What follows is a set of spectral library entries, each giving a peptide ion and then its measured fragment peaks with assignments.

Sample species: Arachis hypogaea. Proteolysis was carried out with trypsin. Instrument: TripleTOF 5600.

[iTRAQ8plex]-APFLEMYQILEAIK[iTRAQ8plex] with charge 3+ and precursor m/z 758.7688
104.0520 12 Imm-M
136.0742 83 Imm-Y
143.1003 23
145.1021 14
166.1007 14
171.1122 11
175.1149 14
183.1123 11
186.0946 12
201.1823 35
203.1802 13
205.1868 17
215.1251 13
219.1906 29
221.1903 13
223.2013 13
233.1306 15
243.1350 24
256.1644 15
257.0920 14
259.0897 20
292.1302 32
305.2135 19
314.1694 9 int LEA
330.1521 10
356.1506 12
376.2254 21
376.2437 89 b1+
383.1522 9
418.2937 8
431.7470 12
451.2955 33
451.3180 85 y1+
461.3102 11
487.2599 14
497.2568 9
532.3290 12
564.3863 13 y2+
564.4144 27
592.3585 12 a3+
620.3517 12
620.3739 34 b3+
635.4320 31 y3+
701.3276 12
705.4467 11
733.4460 28 b4+
733.4673 18
746.4799 16 y4-H2O+
764.4673 26 y4+
862.4838 100 b5+
862.5231 40
877.5676 17 y5+
963.4173 15
965.5430 10
990.6533 15 y6+
993.5271 48 b6+
993.5577 23
1092.4630 10
1155.5908 9
1156.5706 13 b7+
1157.6085 10
1191.5277 8
1284.6510 10 b8+
1284.6986 13
Certainty: 99%

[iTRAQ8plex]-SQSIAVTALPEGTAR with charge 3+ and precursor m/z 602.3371
110.0716 61
136.0753 29
138.0354 21
139.0867 22
141.0922 19
143.1006 48
145.0999 36
147.1071 34
158.0848 23
159.0999 19
160.0888 18
163.1110 21
175.1188 32 y1+
201.1829 78
203.1804 20
205.1911 18
219.1919 55
221.1957 24
305.2040 17
305.2059 55
323.2187 33
362.2337 47
374.2370 20
392.2438 20 b1+
404.2263 13 y4+
407.2507 14
418.2927 24
420.2371 23
434.2512 100
451.3013 22
451.3198 61
475.3147 17
520.2958 21 b2+
547.3448 13
548.3501 15
551.2762 16
564.4062 17
565.3981 14
579.3365 13 a3+
589.3077 14
589.3236 19 b3-H2O+
607.3142 14
607.3353 32 b3+
613.2923 15 y6-NH3+
630.3033 13
630.3237 40 y6+
630.3419 32
631.3100 20
661.3779 15
661.4039 21
662.3705 22
701.4791 25
705.4251 16
720.4150 24 b4+
732.4025 29
732.4362 18
743.3872 20
791.4573 34 b5+
814.4538 21 y8+
890.5419 13
915.4880 23 y9+
974.5792 14
1061.6357 13
1203.7217 21
Certainty: 99%

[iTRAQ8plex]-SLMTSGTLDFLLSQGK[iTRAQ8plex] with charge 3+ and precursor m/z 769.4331
110.0707 52
136.0736 38
138.0349 39
140.0522 23
141.1005 32
143.1022 31
145.1021 56
147.1072 22
159.0907 23
163.1120 22
175.1210 29
201.1798 92
203.1788 35
219.1938 75
221.1939 30
229.1172 26
235.1078 30
255.0861 42
259.0917 61
290.1477 22
305.2069 52
330.1723 27
369.1962 26
374.2315 29
392.2433 69 b1+
404.2747 20
451.3027 49
451.3211 57 y1+
487.3216 26 b2-H2O+
505.3202 42 b2+
508.3262 89
508.3432 59 y2+
539.3073 37
544.2964 26
548.3726 25
550.3907 21
572.3666 24
580.3646 22
619.3625 30 y3-NH3+
636.3469 36
636.3684 83 b3+
636.4020 31 y3+
652.3820 30
723.4063 45
723.4337 42 y4+
723.4525 31
737.4094 50 b4+
824.4455 37 b5+
836.4970 32
836.5322 25
881.4877 22 b6+
964.4898 23 b7-H2O+
965.5120 23
982.5050 46 b7+
982.5582 21
1192.6140 36 b9-H2O+
1209.6292 21
1210.5723 23
1210.6068 57
1210.6399 100 b9+
1210.6757 29
1211.6609 33
1357.6714 50 b10+
1357.7565 22
Certainty: 99%